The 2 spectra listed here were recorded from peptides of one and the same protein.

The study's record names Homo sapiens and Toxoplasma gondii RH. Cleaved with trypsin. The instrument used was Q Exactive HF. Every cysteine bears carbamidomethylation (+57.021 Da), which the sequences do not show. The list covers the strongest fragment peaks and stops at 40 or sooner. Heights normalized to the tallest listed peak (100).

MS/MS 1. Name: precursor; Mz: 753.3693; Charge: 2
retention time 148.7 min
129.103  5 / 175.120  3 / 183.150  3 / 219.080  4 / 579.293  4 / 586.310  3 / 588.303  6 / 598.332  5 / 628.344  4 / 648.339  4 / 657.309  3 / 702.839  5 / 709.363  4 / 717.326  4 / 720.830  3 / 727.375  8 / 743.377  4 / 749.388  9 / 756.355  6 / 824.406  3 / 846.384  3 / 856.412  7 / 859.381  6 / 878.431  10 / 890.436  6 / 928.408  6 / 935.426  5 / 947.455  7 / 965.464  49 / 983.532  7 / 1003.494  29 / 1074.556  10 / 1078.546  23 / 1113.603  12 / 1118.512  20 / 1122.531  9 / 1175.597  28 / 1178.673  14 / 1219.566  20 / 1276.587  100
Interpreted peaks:
mz,ion
175.120,y1 +R
598.332,y4 +YFL
727.375,y5 +E
856.412,y6 +E
1003.494,y7 +F
1118.512,y8 +D
1219.566,y9 +T
1276.587,y10 +G
702.839,y11++ +K
709.363,y5-H2O
657.309,b11-H2O++
Suggested sequence: TKGTDFEEYFLR (confidence 0.99)

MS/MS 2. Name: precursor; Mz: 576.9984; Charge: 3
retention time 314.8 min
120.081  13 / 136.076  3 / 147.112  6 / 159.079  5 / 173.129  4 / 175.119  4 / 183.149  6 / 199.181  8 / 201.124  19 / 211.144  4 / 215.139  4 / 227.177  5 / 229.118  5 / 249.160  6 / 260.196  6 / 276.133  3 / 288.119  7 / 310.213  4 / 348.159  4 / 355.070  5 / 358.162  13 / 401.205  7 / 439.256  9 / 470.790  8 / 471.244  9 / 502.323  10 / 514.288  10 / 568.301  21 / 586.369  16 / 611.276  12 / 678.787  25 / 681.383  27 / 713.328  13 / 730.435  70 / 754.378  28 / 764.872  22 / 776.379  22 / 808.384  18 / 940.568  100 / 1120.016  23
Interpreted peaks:
mz,ion
147.112,y1 +K
260.196,y2 +I
502.323,y4 +EL
730.435,y6 +VE
940.568,y8 +PI
470.790,y8++
227.177,b2 +LL
514.288,b5 +SAE
199.181,a2
173.129,int LS-CO
183.149,int PI-CO
201.124,int LS
211.144,int PI
229.118,int VE
276.133,int FQ
288.119,int SAE
310.213,int PIV
358.162,int VEE
401.205,int LSAE
439.256,int PIVE
471.244,int IVEE
568.301,int PIVEE
681.383,int PIVEEL
120.081,F immonium
Suggested sequence: LLSAEFQPIVEELIK (confidence 0.99)

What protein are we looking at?
RNA helicase (BN1205_097040, B6K8Y9, Toxoplasma gondii).

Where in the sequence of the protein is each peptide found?
TKGTDFEEYFLR (99-110), LLSAEFQPIVEELIK (256-270).

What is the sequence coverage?
Coverage 6% (27/475 residues).